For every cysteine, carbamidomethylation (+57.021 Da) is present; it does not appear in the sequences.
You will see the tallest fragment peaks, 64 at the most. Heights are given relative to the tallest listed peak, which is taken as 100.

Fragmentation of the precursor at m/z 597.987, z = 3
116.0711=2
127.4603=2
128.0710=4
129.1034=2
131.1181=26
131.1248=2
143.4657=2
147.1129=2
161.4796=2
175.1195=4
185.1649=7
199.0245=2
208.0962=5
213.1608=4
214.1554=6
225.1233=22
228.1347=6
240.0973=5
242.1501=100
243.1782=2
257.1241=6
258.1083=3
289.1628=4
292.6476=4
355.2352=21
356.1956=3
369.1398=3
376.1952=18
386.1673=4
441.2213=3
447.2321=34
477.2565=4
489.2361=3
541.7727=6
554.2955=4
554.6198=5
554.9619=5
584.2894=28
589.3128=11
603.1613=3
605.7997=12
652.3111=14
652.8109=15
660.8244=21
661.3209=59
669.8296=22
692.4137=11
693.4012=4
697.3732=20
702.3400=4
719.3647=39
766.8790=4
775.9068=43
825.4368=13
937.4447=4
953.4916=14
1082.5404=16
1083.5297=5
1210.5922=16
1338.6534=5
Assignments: 175.12 is y1 | 289.16 is y2 | 376.20 is y3 | 447.23 is y4 | 584.29 is y5 | 292.65 is y5^2+ | 697.37 is y6 | 825.44 is y7 | 953.49 is y8 | 1082.54 is y9 | 541.77 is y9^2+ | 1210.59 is y10 | 605.80 is y10^2+ | 1338.65 is y11 | 669.83 is y11^2+ | 719.36 is y12^2+ | 775.91 is y13^2+ | 242.15 is b2 | 355.24 is b3 | 660.82 is y11-H2O^2+ | 661.32 is y11-NH3^2+ | 225.12 is b2-NH3 | 692.41 is b6-H2O | 693.40 is b6-NH3 | 214.16 is a2 | 185.16 is internal-IV-CO | 213.16 is internal-IV | 228.13 is internal-VQ | 240.10 is internal-QE-H2O | 257.12 is internal-QQ | 258.11 is internal-QE | 356.20 is internal-VQQ | 386.17 is internal-QQE
Proposed peptide: LQIVQQEQQLHASNR
Certainty: firm, 99%
PTMs: none; Intensity explained: 81%; Protein match: mRNA-decapping enzyme 1B (DCP1B, Q8IZD4); Protein positions: 456-470; Protein's organism: Homo sapiens; Precursor neutral mass: 1790.939 Da

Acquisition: organism=Homo sapiens. Digestion protease: trypsin. Fragmented using HCD.